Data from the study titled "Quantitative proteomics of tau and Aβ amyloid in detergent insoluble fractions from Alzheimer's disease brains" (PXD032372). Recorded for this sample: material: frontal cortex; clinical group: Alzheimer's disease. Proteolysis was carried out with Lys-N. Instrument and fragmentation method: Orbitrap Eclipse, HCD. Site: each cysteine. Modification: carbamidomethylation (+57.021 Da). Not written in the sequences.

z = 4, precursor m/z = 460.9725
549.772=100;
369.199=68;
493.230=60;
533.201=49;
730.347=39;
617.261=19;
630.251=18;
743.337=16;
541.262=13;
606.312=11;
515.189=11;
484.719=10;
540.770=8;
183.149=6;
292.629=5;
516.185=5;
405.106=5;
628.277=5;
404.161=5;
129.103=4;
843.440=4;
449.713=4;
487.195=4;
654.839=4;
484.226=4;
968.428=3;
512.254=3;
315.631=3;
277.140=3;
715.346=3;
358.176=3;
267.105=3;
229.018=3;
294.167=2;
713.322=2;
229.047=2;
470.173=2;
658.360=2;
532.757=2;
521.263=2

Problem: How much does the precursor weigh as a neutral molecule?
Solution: The value is 1839.861 Da, the product of (m/z − 1.00728) and 4.

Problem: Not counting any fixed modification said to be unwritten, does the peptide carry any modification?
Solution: No, there is none to report.

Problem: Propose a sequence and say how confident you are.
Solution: KCDEPILSNRSGDHRG
Confidence in the match: secure, 99%

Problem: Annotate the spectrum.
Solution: y10(2+) = 549.772, y3 = 369.199, y9(2+) = 493.230, b4 = 533.201, b5 = 630.251, b6 = 743.337, y10-NH3(2+) = 541.262, y11(2+) = 606.312, b4-H2O = 515.189, y9-NH3(2+) = 484.719, y10-H2O(2+) = 540.770, CDE internal = 405.106, y6 = 628.277, b3 = 404.161, y8(2+) = 449.713, y12(2+) = 654.839, y4 = 484.226, y9-NH3 = 968.428, b5(2+) = 315.631, a6 = 715.346, b4(2+) = 267.105, HR internal = 294.167

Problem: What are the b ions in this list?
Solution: b3, b4, b5 and b6.

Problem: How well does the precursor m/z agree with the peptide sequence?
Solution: The calculated m/z is 460.9734, so the error is -2.0 ppm.

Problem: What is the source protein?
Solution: Phosphatidylethanolamine-binding protein 1 (PEBP1, P30086), residues 132 to 147.